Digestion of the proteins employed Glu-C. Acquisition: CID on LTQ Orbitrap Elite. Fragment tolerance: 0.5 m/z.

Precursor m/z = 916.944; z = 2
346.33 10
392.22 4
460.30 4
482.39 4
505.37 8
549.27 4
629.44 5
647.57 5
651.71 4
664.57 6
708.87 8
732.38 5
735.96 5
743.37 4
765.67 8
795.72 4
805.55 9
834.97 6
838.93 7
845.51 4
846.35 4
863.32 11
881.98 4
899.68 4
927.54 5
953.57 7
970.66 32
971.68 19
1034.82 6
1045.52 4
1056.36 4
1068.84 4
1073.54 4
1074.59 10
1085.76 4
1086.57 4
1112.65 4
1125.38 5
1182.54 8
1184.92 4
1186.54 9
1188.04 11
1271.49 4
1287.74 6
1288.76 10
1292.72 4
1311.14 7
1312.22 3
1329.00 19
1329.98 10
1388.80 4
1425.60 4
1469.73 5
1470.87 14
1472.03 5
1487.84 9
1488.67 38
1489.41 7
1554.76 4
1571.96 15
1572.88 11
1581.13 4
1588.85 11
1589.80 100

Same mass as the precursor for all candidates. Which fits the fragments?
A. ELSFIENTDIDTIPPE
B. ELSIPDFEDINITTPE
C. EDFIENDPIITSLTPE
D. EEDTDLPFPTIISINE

C, which is EDFIENDPIITSLTPE.

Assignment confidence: 0.98
Fragment ions: 970.66 is y9+, 1329.00 is y12+, 971.68 is y9+ 13C, 1571.96 is y14-NH3+ or b14-NH3+, 1470.87 is b13-NH3+, 863.32 is b7+, 1588.85 is y14+ or b14+, 346.33 is y3+, 1329.98 is y12+ 13C, 1186.54 is b10+, 1487.84 is b13+, 505.37 is b4+, 1287.74 is b11+, 1472.03 is b13-NH3+ 13C, 1469.73 is b13-H2O+, 647.57 is y6+, 629.44 is y6-H2O+, 846.35 is b7-NH3+, 392.22 is b3+, 845.51 is b7-H2O+, 1073.54 is b9+, 1085.76 is y10+